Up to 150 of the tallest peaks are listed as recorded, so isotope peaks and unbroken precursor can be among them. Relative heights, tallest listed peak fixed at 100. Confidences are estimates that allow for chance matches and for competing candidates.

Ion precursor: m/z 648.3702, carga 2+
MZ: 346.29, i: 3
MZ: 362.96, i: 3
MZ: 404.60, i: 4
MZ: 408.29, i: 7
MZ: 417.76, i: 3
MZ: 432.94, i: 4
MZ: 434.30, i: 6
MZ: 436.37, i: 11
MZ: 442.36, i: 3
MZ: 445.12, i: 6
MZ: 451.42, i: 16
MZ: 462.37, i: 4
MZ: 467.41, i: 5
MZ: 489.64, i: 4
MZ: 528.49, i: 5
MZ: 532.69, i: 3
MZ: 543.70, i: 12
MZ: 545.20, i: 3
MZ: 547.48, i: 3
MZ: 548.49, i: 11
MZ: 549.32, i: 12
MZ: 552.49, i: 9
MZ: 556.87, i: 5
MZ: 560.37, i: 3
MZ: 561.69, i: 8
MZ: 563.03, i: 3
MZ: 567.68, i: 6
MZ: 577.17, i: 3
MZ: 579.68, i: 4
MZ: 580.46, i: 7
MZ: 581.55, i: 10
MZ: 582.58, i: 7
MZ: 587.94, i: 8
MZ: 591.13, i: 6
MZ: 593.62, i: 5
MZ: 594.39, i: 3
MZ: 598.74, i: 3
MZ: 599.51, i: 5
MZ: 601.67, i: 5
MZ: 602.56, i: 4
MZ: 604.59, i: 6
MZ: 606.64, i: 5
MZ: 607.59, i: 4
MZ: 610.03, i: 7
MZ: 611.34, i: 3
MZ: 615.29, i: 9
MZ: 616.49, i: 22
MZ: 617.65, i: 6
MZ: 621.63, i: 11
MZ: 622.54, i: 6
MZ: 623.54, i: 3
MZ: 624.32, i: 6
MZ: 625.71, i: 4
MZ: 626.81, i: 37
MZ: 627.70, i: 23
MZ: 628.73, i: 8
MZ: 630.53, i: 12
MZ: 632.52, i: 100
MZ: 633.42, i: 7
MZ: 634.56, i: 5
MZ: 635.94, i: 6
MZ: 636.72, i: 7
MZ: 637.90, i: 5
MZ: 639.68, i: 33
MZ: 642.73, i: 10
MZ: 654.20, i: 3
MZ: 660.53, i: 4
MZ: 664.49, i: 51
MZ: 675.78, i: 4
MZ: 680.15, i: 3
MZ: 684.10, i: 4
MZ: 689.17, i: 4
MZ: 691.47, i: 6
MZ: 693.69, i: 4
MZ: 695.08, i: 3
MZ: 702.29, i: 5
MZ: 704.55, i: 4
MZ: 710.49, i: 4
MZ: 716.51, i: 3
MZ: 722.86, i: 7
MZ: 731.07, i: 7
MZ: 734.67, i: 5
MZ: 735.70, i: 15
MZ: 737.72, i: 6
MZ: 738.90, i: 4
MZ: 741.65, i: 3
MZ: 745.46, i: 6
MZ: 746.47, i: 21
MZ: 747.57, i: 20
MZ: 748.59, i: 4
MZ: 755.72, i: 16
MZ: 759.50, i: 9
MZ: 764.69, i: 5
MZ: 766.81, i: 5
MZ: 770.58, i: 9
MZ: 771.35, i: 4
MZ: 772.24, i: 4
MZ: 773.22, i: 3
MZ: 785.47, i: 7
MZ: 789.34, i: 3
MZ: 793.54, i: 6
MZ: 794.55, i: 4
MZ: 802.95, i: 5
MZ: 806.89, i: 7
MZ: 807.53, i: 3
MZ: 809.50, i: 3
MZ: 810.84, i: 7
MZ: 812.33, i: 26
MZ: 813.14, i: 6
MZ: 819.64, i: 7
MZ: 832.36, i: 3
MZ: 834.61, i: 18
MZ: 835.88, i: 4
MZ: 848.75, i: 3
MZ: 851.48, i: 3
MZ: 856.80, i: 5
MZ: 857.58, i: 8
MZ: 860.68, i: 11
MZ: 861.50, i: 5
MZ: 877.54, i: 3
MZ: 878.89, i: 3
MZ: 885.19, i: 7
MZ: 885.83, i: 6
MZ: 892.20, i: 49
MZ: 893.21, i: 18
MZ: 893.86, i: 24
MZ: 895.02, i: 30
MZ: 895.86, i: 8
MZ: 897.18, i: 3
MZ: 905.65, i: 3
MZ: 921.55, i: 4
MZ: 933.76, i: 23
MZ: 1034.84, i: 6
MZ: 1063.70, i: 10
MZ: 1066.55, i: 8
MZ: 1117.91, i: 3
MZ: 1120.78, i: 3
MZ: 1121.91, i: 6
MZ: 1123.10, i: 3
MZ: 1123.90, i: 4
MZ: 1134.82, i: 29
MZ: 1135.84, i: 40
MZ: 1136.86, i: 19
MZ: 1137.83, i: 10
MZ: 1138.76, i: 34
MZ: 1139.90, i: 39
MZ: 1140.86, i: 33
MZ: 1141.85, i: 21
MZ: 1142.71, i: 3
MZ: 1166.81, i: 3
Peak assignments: 346.29 [y3-NH3+], 436.37 [b1+], 462.37 [y4+], 632.52 [y6+], 633.42 [y6+ isotope], 639.68 [prec-H2O++], 664.49 [b3+], 747.57 [y7+], 748.59 [y7+ isotope], 834.61 [b5+], 860.68 [y8+], 861.50 [y8+ isotope], 933.76 [b6+]
Ranked matches:
  [TMTpro]-MIDAVVTSR, probability 99%
Modifications: a TMTpro tag on the N-terminus
Theoretical neutral mass: 1294.7240 Da
Share of listed intensity explained: 20%
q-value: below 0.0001
From protein: Protein PAT1 homolog 1 (PATL1, Q86TB9)
Neutral mass: 1294.726 Da

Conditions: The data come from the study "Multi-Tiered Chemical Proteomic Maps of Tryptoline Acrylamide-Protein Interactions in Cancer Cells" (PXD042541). The analysed material came from Homo sapiens. Sample conditions: strain: Ramos; material: cells. Peptides were produced with trypsin as the protease. Method used for fragmentation: CID. Fragment m/z values are accurate only to about 0.5.